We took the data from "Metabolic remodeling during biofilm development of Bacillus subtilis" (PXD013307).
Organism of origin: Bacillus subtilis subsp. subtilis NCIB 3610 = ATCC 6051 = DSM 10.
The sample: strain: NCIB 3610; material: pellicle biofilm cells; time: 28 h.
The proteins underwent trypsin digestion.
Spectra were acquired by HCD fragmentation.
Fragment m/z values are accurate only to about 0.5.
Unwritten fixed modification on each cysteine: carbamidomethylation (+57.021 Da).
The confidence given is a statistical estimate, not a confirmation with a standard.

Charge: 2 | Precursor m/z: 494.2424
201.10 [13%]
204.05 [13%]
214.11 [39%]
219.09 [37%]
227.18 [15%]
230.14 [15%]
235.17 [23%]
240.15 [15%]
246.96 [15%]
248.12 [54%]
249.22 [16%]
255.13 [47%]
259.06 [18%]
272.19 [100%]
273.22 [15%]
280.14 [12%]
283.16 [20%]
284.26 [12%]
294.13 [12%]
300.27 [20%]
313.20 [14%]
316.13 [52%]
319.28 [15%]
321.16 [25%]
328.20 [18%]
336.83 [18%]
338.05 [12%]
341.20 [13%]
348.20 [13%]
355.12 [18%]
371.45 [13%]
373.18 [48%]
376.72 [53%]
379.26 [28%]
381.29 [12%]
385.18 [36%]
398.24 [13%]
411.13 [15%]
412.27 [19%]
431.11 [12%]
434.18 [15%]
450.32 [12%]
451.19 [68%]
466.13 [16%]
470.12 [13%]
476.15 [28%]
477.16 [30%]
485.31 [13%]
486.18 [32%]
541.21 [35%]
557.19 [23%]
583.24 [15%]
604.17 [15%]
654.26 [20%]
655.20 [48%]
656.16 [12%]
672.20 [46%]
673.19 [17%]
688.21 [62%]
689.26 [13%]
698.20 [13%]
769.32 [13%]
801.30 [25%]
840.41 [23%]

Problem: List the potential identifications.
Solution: WIKEDPAE [high]

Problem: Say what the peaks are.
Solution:
y(2) +AE	219.09
y(3) +P	316.13
y(4) +D	431.11
y(6) +KE	688.21
y(7) +I	801.30
b(2) +WI	300.27
b(4) +KE	557.19
b(5) +D	672.20
b(6) +P	769.32
b(6)++	385.18
b(7) +A	840.41
b(3)-NH3	411.13
b(5)-H2O	654.26
a(2)	272.19
prec-H2O++	485.31
b(5) isotope	673.19
y(6) isotope	689.26

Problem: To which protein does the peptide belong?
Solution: ABC transporter glutamine-binding protein GlnH (glnH, O34563), residues 266 to 273.

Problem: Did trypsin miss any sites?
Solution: n = 1; after K3.